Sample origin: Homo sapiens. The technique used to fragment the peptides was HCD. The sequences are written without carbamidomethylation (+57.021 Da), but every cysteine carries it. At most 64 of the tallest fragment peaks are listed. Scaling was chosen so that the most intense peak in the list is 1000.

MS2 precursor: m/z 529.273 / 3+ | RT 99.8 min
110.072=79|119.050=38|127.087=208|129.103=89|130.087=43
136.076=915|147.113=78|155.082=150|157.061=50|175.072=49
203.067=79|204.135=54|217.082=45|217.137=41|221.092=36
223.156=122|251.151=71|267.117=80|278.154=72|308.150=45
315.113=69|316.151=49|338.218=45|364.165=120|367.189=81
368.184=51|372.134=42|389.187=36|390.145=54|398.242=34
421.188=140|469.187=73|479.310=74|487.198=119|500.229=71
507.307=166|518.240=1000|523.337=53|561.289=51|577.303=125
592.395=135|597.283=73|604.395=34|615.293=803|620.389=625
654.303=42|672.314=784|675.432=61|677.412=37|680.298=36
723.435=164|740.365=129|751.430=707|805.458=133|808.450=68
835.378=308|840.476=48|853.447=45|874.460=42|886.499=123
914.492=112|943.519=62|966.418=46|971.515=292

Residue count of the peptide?
The peptide has 15 residues.

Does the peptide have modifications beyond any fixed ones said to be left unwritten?
No, none.

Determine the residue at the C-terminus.
The residue is lysine (K).

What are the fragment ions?
147.113 (y1 +K), 204.135 (y2 +G), 364.165 (y3 +C), 421.188 (y4 +G), 518.240 (y5 +P), 615.293 (y6 +P), 308.150 (y6(2+)), 672.314 (y7 +G), 835.378 (y8 +Y), 966.418 (y9 +M), 507.307 (b5), 620.389 (b6 +L), 751.430 (b7 +M), 914.492 (b8 +Y), 971.515 (b9 +G), 129.103 (y1-18), 130.087 (y1-17), 479.310 (a5), 592.395 (a6), 723.435 (a7), 886.499 (a8), 943.519 (a9), 127.087 (int GP-28), 155.082 (int GP), 221.092 (int YG), 315.113 (int PGC), 372.134 (int PGCG), 469.187 (int PPGCG), 523.337 (int PRGVL), 136.076 (immonium Y)

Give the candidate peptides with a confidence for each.
PPRGVLMYGPPGCGK
Estimated confidence: 99%
Runners-up: none found

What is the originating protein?
26S proteasome regulatory subunit 6B (PSMC4, P43686), residues 198 to 212.